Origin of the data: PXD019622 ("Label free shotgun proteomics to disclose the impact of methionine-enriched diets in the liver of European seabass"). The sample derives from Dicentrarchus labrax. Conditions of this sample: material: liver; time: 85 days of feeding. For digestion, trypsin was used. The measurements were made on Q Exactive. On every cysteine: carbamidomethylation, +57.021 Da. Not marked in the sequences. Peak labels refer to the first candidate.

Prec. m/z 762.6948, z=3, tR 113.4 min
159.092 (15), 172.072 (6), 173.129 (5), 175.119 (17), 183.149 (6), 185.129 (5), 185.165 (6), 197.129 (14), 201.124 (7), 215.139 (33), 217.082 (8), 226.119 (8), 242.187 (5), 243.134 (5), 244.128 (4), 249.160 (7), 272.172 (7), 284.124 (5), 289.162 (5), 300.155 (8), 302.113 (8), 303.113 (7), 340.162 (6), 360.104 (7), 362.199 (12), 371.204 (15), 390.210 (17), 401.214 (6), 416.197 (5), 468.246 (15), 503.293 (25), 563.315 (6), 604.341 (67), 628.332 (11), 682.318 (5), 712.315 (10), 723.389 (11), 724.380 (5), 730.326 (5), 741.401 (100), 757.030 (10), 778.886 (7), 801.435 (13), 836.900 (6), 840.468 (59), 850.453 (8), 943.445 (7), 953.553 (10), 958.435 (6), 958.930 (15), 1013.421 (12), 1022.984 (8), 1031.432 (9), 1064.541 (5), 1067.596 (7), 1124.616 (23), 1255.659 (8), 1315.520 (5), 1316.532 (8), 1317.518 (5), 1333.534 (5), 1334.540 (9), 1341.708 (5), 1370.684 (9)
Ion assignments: y1 (175.119), y2 (289.162), y3 (390.210), y4 (503.293), y5 (604.341), y6 (741.401), y6++ (371.204), y7 (840.468), y8 (953.553), y9 (1067.596), y10 (1124.616), y11 (1255.659), y11++ (628.332), y12 (1370.684), y13++ (778.886), y16++ (958.435), b2 (243.134), b6 (730.326), b8 (1031.432), b11 (1333.534), y6-H2O (723.389), y6-NH3 (724.380), y6-H2O++ (362.199), b4-H2O (468.246), b6-H2O (712.315), b8-H2O (1013.421), b11-H2O (1315.520), a2 (215.139), prec-NH3+++ (757.030), GN internal (172.072), LK internal (242.187), KD internal (244.128), DW internal (302.113), MGN internal (303.113), DED internal (360.104), MGNI internal (416.197), imm W (159.092), b11-H2O M+1 (1316.532)
Hits:
- ELKDEDWDMGNIVHTLTNR (90%)
Modifications: none | Chemical formula: C97H152N28O34S | Precursor error: -5.3 ppm | Source protein: 1,4-alpha-glucan branching enzyme (gbe1b, A0A8C4IFP1) | Position in protein: 436-454 | Measured neutral mass: 2285.063 Da